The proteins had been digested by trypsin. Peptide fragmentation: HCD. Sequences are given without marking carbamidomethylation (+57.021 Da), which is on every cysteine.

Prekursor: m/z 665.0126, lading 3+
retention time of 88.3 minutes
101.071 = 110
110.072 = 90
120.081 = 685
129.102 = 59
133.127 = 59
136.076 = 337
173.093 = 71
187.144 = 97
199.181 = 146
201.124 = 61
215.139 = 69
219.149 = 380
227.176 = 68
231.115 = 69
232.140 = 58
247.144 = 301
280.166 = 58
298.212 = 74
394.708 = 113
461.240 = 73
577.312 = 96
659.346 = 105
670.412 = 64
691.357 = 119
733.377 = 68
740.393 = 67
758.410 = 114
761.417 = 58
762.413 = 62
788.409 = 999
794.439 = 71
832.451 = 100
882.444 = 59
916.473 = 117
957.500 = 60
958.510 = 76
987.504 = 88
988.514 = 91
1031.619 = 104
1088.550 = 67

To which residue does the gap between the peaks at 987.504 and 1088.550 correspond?
With a residue mass of 101.048, threonine (T) matches the gap of 101.046.

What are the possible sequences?
FVVDPSIFTAQPNTMLGR
Estimated confidence: 99%
Lower-ranked matches: -

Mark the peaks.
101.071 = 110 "imm Q"
110.072 = 90 "?"
120.081 = 685 "imm F"
129.102 = 59 "?"
133.127 = 59 "?"
136.076 = 337 "?"
173.093 = 71 "TA internal"
187.144 = 97 "?"
199.181 = 146 "?"
201.124 = 61 "SI internal"
215.139 = 69 "?"
219.149 = 380 "a2"
227.176 = 68 "?"
231.115 = 69 "?"
232.140 = 58 "y2"
247.144 = 301 "b2"
280.166 = 58 "?"
298.212 = 74 "?"
394.708 = 113 "y7^2+"
461.240 = 73 "b4"
577.312 = 96 "y5"
659.346 = 105 "?"
670.412 = 64 "?"
691.357 = 119 "y6"
733.377 = 68 "?"
740.393 = 67 "b7-18"
758.410 = 114 "b7"
761.417 = 58 "?"
762.413 = 62 "?"
788.409 = 999 "y7"
794.439 = 71 "?"
832.451 = 100 "?"
882.444 = 59 "?"
916.473 = 117 "y8"
957.500 = 60 "?"
958.510 = 76 "?"
987.504 = 88 "y9"
988.514 = 91 "b9-18"
1031.619 = 104 "?"
1088.550 = 67 "y10"

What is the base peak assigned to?
For m/z 788.409, the assignment is y7: the last 7 residues (PNTMLGR), charge 1+.

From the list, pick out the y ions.
y2, y5, y6, y7, y8, y9 and y10.

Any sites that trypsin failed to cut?
Missed sites: 0.